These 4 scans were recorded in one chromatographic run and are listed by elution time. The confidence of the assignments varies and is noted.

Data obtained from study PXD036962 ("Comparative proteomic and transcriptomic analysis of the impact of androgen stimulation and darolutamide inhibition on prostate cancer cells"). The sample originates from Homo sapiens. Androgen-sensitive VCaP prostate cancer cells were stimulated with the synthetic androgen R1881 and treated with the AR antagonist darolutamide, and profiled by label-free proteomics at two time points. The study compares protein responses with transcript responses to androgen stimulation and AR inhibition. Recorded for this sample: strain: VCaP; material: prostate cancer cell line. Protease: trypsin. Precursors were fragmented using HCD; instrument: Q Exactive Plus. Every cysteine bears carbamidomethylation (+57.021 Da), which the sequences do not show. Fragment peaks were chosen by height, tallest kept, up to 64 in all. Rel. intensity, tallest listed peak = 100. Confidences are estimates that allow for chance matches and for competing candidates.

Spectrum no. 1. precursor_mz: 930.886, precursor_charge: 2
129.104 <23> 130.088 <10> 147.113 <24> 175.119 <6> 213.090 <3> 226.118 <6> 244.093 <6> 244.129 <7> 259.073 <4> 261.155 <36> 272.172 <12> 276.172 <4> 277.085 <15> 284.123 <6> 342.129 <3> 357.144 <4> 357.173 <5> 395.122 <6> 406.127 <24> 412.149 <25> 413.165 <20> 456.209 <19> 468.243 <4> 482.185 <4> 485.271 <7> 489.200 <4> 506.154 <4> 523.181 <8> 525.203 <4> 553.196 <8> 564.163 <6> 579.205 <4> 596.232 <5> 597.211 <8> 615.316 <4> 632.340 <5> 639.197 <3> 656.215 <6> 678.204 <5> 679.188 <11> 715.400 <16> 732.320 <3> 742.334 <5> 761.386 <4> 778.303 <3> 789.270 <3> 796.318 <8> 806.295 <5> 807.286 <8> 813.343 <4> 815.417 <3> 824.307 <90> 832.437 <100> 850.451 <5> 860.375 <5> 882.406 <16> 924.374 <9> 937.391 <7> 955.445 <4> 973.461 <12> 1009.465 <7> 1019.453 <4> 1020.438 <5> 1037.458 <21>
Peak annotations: no ion series assigned
Rank 1: no confident match

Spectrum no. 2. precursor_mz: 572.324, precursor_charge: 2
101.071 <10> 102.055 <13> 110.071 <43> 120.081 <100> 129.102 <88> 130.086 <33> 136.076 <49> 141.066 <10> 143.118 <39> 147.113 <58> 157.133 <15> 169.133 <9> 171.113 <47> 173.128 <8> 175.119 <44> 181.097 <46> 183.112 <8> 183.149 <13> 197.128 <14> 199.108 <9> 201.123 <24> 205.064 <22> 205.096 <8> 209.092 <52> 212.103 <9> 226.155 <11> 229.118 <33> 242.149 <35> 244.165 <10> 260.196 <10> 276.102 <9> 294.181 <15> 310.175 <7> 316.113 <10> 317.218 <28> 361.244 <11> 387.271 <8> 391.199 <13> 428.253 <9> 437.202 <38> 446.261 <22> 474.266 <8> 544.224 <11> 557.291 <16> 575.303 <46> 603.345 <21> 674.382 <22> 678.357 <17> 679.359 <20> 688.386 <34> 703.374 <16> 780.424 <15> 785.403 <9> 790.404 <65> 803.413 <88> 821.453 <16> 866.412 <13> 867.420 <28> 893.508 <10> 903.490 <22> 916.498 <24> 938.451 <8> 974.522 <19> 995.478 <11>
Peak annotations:
mz,ion
102.06,imm E
129.10,y1-H2O
130.09,y1-NH3
147.11,y1
226.16,b2
244.17,y2
790.40,y7
Rank 1: KPKKEDSSPK
Estimated probability: 40%
Not ruled out: another sequence or form (confidence 60%)
Probable co-eluting peptide: EPIDIEEGIK, 2+, precursor 571.80. Ions: y2 260.20, y3 317.22, y4 446.26, y5 575.30, y6 688.39, y7 803.41, y8 916.50

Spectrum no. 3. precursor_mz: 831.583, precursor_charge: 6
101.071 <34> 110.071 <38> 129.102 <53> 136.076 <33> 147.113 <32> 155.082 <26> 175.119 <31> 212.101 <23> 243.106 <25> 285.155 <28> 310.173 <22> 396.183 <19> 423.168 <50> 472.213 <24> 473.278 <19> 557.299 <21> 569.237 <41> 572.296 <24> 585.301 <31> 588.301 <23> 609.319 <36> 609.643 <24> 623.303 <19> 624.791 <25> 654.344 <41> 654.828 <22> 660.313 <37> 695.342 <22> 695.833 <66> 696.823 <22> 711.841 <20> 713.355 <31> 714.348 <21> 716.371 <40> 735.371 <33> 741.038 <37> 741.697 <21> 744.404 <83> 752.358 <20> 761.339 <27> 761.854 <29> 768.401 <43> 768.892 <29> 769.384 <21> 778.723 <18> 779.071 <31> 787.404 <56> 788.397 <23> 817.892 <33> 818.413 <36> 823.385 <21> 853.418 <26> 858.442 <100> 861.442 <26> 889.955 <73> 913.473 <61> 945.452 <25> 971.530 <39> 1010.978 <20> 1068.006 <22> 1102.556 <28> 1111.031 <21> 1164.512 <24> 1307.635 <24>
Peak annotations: no ion series assigned
Rank 1: none found

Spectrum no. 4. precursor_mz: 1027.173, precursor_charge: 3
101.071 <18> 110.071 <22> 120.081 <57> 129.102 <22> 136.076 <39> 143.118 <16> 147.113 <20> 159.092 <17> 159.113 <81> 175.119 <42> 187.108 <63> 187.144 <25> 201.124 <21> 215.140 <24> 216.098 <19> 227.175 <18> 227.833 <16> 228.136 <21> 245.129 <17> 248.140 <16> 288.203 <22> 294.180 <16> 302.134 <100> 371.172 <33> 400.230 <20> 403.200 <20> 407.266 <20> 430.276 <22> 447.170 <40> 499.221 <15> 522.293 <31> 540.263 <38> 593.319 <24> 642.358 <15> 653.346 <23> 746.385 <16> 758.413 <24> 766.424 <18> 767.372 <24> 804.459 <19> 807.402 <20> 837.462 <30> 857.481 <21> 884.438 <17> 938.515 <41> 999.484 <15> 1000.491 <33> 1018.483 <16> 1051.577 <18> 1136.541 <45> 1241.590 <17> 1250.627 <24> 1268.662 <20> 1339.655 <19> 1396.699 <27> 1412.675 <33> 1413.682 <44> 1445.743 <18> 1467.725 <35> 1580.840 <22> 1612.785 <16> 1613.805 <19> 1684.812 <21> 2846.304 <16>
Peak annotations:
mz,ion
101.07,a1
110.07,imm H
120.08,imm F
136.08,imm Y
175.12,y1
248.14,a2
403.20,y3
447.17,b4-NH3
540.26,y4
653.35,y5
766.42,y6
837.46,y7
938.52,y8
1250.63,y11-NH3
1396.70,y12
1467.73,y26-NH3²⁺
1580.84,y14
Rank 1: QFGMMQSQIGYDILAEDTITALLHNNR
Estimated probability: 90%